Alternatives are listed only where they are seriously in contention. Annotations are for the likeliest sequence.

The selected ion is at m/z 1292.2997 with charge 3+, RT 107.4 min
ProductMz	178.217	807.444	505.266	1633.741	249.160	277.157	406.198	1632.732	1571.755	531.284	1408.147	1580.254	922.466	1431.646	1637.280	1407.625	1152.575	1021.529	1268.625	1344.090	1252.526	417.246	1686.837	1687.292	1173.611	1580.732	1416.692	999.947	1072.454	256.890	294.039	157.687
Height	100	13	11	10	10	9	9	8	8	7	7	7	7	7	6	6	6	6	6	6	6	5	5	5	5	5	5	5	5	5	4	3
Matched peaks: 807.444 [y6], 505.266 [b4], 1633.741 [y13 iso1], 249.160 [a2], 277.157 [b2], 406.198 [b3], 1632.732 [y13], 531.284 [y4], 922.466 [y7], 1152.575 [y9], 1021.529 [y8], 417.246 [y3]
ID: YLEVVLNTLQQASQAQVDK(gg)SDYDMVDYLNELR
Est. probability: 0.90
Elemental formula: C168H264N44O59S
Calculated mass: 3873.8731 Da
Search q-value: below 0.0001
Taxon: Homo sapiens
Precursor neutral mass: 3873.877 Da
Residues the ladder does not order: Y1-L2, V5-K19, S20-D23, Y27-L28, E30-R32

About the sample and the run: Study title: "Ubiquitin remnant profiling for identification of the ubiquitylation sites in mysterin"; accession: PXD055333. Sample from Homo sapiens. Recorded for this sample: strain: HEK293T; material: cells; genotype: mysterin RING finger mutant (H4014N) overexpression; extract: K-ε-GG ubiquitin remnant peptide enrichment. The peptides result from digestion with trypsin. Recorded with HCD fragmentation (instrument: Orbitrap Fusion Lumos).